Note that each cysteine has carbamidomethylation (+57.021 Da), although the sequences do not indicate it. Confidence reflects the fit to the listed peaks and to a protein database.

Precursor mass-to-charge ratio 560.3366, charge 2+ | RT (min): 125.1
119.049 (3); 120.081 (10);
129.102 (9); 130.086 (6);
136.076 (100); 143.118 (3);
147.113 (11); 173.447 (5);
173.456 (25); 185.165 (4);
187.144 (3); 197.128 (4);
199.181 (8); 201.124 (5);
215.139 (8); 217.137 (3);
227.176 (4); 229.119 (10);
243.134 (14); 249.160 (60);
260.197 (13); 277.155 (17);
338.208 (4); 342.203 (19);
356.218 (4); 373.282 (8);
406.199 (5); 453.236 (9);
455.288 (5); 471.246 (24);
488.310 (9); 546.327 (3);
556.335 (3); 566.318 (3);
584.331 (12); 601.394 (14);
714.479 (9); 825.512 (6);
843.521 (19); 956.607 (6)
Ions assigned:
147.11 y1
260.20 y2
373.28 y3
488.31 y4
601.39 y5
714.48 y6
843.52 y7
956.61 y8
277.16 b2
406.20 b3
129.10 y1-H2O
130.09 y1-NH3
825.51 y7-H2O
249.16 a2
199.18 int(IL-CO)
201.12 int(LD-CO)
215.14 int(LE-CO)
227.18 int(IL)
229.12 int(LD)
243.13 int(LE)
338.21 int(LEI-H2O)
342.20 int(ILD)
356.22 int(LEI)
455.29 int(ILDI)
471.25 int(EILD)
136.08 Y immonium
ID: YLEILDILK
Certainty: 99%
Formula: C54H90N10O15 | Precursor error: -0.1 ppm | Bond coverage: 8 of 8 | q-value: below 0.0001 | Protein: AbiEi antitoxin C-terminal domain-containing protein (HMPREF0397_2123, D5RFY8) | Position in protein: 142-150 | Measured neutral mass: 1118.659 Da | Residues whose order the peaks leave open: none

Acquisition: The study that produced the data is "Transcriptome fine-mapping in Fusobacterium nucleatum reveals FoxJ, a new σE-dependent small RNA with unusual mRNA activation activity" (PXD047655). Sample organism: Fusobacterium nucleatum subsp. nucleatum ATCC 23726. Conditions of this sample: strain: ATCC 23726; material: cells; genome: NZ_CP028109.1. Protease used: trypsin. Instrument and fragmentation method: Orbitrap Fusion, HCD.